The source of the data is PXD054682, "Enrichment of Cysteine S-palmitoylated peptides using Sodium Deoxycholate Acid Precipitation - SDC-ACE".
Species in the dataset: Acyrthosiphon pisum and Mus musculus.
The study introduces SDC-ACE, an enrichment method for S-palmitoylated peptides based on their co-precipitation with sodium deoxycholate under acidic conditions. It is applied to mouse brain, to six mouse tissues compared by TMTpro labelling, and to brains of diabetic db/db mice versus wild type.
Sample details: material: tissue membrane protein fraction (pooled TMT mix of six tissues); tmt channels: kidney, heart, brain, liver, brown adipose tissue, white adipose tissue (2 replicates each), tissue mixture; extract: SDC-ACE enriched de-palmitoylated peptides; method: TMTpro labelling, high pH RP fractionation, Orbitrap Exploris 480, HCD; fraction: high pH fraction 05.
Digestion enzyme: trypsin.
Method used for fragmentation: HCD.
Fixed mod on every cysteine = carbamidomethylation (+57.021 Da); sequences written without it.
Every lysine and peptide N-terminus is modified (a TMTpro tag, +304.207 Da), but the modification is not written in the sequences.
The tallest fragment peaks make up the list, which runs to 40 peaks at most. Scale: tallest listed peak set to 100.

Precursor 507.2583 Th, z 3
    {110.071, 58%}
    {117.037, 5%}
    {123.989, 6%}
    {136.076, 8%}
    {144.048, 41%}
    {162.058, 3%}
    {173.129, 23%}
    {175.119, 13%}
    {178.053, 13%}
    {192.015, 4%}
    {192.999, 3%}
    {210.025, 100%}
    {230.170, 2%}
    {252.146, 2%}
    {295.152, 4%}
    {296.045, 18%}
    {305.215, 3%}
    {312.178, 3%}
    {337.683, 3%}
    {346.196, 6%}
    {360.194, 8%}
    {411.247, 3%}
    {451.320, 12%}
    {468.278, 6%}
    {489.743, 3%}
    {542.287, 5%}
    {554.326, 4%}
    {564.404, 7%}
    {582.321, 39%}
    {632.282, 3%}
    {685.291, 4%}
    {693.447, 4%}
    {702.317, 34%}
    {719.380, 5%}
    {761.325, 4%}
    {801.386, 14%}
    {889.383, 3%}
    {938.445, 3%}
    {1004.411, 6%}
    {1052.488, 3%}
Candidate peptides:
  YNHVCMVHR - 99%
Mods: only the fixed ones
Formula: C59[13C]7H103N19[15N]2O16S2
Calculated mass: 1518.7509 Da
Mass error: +1.5 ppm
Share of listed intensity explained: 45%
Cleavages seen: 8 of 8
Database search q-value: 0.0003
Protein match: Tryptophan 2,3-dioxygenase (Tdo2, P48776)
Protein's organism: Mus musculus
Neutral mass: 1518.753 Da
Residues the ladder does not order: none
Explained peaks: 175.12 (y1); 312.18 (y2); 411.25 (y3); 542.29 (y4); 702.32 (y5); 801.39 (y6); 938.45 (y7); 1052.49 (y8); 468.28 (b1); 582.32 (b2); 719.38 (b3); 360.19 (b3^2); 489.74 (b5^2); 295.15 (y2-NH3); 685.29 (y5-NH3); 554.33 (a2); 110.07 (immonium H); 136.08 (immonium Y); 305.22 (intact tag)